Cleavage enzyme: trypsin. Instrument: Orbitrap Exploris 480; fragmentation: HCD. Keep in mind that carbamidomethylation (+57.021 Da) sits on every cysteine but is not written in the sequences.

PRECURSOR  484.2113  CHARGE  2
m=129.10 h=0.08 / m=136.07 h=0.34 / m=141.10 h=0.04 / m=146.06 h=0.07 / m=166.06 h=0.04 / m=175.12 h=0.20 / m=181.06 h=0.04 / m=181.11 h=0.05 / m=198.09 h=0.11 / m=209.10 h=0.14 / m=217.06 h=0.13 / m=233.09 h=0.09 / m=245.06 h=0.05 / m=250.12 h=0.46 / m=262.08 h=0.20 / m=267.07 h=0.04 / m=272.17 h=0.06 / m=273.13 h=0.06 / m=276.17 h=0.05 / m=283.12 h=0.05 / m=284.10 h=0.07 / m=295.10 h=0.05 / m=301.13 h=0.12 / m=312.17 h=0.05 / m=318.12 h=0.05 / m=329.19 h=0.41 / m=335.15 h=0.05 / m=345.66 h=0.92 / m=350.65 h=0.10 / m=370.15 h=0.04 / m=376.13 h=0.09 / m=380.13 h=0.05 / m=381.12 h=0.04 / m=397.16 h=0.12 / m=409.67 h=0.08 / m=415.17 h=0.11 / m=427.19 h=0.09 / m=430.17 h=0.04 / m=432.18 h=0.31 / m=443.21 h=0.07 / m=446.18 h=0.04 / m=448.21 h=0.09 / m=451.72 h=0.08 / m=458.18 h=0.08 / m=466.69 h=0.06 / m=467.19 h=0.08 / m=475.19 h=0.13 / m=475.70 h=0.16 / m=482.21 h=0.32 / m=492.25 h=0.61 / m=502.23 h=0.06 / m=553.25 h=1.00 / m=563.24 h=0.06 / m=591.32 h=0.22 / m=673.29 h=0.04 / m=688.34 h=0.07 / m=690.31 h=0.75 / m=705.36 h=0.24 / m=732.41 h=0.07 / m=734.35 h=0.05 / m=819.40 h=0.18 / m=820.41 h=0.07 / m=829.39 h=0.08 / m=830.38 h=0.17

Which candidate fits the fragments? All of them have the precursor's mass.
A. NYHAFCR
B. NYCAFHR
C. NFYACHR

Candidate A. Series b and y, matched ions: 9 for A, 5 for B and 3 for C.

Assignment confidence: 90%
Assigned peaks:
ion	m/z
imm Y	136.07
y1	175.12
int. HA-CO	181.11
int. HA	209.10
a2	250.12
int. YH-CO	273.13
int. YH	301.13
y2-NH3	318.12
y2	335.15
y5++	345.66
b6++	397.16
b3	415.17
y6++	427.19
p-NH3++	475.70
y3	482.21
y4	553.25
y5-NH3	673.29
y5	690.31